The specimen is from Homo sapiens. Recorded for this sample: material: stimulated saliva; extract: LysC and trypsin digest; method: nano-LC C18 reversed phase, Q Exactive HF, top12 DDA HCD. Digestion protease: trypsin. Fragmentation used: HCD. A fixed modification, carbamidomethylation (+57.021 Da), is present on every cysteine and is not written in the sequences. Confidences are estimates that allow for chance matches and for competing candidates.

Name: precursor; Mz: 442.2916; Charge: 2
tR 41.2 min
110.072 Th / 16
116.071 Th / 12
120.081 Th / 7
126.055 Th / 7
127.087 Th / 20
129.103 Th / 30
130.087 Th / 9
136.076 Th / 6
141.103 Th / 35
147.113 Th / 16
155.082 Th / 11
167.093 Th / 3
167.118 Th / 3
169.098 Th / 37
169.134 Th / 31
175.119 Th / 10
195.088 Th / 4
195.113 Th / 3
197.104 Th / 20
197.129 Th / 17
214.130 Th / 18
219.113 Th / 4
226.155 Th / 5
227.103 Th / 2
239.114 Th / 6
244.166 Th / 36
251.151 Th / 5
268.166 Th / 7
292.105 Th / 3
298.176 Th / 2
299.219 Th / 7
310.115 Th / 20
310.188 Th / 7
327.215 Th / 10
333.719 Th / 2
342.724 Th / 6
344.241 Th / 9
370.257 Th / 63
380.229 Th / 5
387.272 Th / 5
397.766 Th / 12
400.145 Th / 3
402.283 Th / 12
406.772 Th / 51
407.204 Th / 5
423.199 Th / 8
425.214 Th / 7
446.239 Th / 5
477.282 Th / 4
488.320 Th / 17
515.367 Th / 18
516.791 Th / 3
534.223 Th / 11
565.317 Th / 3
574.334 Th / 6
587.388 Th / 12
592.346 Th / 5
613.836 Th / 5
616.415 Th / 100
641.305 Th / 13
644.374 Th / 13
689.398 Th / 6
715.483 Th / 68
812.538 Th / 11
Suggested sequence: APVTLVRK (prob. 0.99)
Formula: C40H74N12O10
Theoretical neutral mass: 882.5651 Da
Precursor mass error: +4.0 ppm
Protein: Ly6/PLAUR domain-containing protein 5 (LYPD5, Q6UWN5)
Protein positions: 68-75
Species: Homo sapiens
Precursor neutral mass: 882.569 Da
Stretches of unproven order: V6-R7
Marked peaks:
y5 616.415
y6 715.483
y7(2+) 406.772
b2 169.098
a2 141.103
internal-PV-CO 169.134
y1-H2O 129.103
y4 515.367
internal-PV 197.129
y1 147.113
y3 402.283
y7-H2O(2+) 397.766
y7 812.538
y1-NH3 130.087
b3 268.166
internal-PVT 298.176